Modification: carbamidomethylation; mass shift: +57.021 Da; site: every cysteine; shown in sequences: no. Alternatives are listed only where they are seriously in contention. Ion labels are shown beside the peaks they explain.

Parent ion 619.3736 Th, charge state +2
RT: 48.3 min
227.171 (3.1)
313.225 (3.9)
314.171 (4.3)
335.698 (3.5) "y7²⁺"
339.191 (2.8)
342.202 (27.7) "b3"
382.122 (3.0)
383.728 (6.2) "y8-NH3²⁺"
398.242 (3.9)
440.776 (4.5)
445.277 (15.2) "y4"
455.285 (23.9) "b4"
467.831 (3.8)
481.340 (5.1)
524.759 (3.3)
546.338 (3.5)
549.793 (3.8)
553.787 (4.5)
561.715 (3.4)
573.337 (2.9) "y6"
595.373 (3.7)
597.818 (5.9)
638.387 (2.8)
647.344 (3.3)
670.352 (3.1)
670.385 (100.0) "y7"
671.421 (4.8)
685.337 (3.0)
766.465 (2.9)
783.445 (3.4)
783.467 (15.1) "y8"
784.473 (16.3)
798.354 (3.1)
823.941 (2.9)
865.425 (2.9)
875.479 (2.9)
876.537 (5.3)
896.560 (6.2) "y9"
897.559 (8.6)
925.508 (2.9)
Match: DILLIPGALGQK (prob. 0.80)
Observed mass: 1236.733 Da

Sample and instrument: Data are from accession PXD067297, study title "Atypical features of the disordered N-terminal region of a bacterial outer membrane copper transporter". Sample origin: Caulobacter vibrioides NA1000. Experimental condition: strain: NA1000; medium: PYE. The digesting enzyme was trypsin. MS instrument: timsTOF Pro.